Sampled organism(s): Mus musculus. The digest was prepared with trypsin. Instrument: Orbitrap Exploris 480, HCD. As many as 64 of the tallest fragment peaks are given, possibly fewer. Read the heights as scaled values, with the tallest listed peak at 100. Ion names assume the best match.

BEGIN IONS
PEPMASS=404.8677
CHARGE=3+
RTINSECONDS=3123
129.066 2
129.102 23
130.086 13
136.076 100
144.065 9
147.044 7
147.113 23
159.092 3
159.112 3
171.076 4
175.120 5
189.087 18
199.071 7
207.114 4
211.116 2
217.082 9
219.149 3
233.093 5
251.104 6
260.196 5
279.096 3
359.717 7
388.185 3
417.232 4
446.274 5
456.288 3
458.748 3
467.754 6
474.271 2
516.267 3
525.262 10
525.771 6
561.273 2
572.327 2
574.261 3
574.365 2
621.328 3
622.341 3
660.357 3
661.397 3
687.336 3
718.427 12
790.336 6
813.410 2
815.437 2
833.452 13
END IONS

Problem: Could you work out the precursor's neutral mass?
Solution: Result 1211.581 Da; calc: (m/z − 1.00728) × 3.

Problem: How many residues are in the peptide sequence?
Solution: It contains 10 residues.

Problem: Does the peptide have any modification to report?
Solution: No, there is none to report.

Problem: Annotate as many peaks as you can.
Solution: 129.10 -> y1-H2O | 130.09 -> y1-NH3 | 136.08 -> imm. Y | 147.11 -> y1 | 159.09 -> imm. W | 189.09 -> internal DT-CO | 199.07 -> internal DT-H2O | 217.08 -> internal DT | 251.10 -> a2 | 260.20 -> y2 | 279.10 -> b2 | 359.72 -> y6^2 | 388.19 -> internal DGSK | 417.23 -> y7^2 | 446.27 -> y3 | 458.75 -> y8-H2O^2 | 467.75 -> y8^2 | 516.27 -> y9-H2O^2 | 525.26 -> y9^2 | 574.37 -> y4 | 661.40 -> y5 | 718.43 -> y6 | 815.44 -> y7-H2O | 833.45 -> y7

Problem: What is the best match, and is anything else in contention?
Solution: YDTDGSKWIK (secure)

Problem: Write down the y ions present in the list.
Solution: y1, y2, y3, y4, y5, y6, y7, y8 and y9.

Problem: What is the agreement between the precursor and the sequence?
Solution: A theoretical m/z of 404.8680 puts the error at -0.8 ppm.

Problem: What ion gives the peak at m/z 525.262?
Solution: The ion at m/z 525.262 is y9^2, corresponding to the last 9 residues (DTDGSKWIK), charge 2+.